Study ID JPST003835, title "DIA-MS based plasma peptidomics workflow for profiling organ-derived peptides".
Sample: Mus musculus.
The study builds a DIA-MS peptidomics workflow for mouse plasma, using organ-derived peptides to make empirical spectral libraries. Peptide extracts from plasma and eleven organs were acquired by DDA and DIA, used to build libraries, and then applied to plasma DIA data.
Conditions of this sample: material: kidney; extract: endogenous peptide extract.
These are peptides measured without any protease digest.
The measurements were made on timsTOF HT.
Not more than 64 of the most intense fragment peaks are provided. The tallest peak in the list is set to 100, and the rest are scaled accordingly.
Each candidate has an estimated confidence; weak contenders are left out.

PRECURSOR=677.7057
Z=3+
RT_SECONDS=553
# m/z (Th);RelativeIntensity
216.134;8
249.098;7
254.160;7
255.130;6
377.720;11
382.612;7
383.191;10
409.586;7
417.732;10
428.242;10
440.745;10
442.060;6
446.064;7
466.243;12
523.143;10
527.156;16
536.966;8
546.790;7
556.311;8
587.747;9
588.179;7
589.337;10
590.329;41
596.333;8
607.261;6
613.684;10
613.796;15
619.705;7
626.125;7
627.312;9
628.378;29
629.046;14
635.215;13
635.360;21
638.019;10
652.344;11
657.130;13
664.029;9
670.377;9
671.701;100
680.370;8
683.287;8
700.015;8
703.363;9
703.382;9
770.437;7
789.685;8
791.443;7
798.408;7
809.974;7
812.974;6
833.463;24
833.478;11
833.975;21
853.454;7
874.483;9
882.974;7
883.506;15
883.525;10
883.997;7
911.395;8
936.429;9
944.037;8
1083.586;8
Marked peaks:
- 628.378: y5
- 791.443: y6
- 590.329: y9^2+
- 833.463: y14^2+
- 680.370: b6
- 874.483: y15-NH3^2+
- 249.098: b2-H2O
- 417.732: b8-H2O^2+
- 883.997: b15-H2O^2+
- 671.701: parent-H2O^3+
Putative IDs:
1) EHVKSVTAPYKYPRKVE 90%
Mods: none | Formula: C93H147N25O26 | Intensity explained: 32% | Bond coverage: 5 of 16 | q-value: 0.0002 | From protein: Acyl-coenzyme A synthetase ACSM2, mitochondrial (Acsm2, Q8K0L3) | Measured neutral mass: 2030.095 Da